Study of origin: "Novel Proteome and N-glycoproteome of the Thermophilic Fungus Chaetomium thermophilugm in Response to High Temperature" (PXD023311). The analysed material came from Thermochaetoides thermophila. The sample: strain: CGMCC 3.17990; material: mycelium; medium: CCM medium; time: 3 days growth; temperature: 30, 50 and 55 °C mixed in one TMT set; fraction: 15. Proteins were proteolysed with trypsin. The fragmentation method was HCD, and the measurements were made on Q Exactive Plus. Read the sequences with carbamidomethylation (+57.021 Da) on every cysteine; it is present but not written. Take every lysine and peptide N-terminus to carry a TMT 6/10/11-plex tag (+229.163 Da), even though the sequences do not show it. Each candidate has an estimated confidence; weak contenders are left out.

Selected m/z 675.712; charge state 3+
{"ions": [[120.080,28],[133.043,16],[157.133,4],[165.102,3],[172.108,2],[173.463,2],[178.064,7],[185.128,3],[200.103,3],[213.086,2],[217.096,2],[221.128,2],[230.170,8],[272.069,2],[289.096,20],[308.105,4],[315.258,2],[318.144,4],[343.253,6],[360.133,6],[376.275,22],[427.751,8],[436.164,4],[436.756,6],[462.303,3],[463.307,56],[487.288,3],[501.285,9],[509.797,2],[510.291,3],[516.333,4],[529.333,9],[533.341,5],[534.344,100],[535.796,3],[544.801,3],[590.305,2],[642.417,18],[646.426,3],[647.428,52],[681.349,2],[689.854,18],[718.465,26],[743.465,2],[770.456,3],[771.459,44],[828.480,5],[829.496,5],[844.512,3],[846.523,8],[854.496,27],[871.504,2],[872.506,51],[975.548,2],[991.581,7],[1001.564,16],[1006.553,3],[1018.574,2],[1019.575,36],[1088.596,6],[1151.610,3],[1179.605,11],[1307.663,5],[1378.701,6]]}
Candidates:
  IWLETFCQAIASK: 0.99
Modifications: only the fixed ones
Calculated monoisotopic mass: 2024.1171 Da
Bonds covered: 12 of 12
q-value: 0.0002
Protein match: Phenol 2-monooxygenase-like protein (CTHT_0053520, G0SDZ2)
Residues: 523-535
Organism: Chaetomium thermophilum
Neutral mass: 2024.114 Da
Peak labels: Imm-F at 120.080, Imm-C(cam) at 133.043, AI-CO internal at 157.133, QA-CO internal at 172.108, AI internal at 185.128, QA internal at 200.103, intact tag at 230.170, CQ internal at 289.096, FC internal at 308.105, a1+ at 315.258, b1+ at 343.253, CQA internal at 360.133, y1+ at 376.275, FCQ internal at 436.164, y2+ at 463.307, y3-H2O+ at 516.333, b2+ at 529.333, y3+ at 534.344, b3+ at 642.417, y4+ at 647.428, y5+ at 718.465, a4+ at 743.465, b4+ at 771.459, y6-NH3+ at 829.496, a5+ at 844.512, y6+ at 846.523, b5-H2O+ at 854.496, b5+ at 872.506, a6+ at 991.581, b6-H2O+ at 1001.564, y7+ at 1006.553, b6+ at 1019.575, a7+ at 1151.610, b7+ at 1179.605, b8+ at 1307.663, b9+ at 1378.701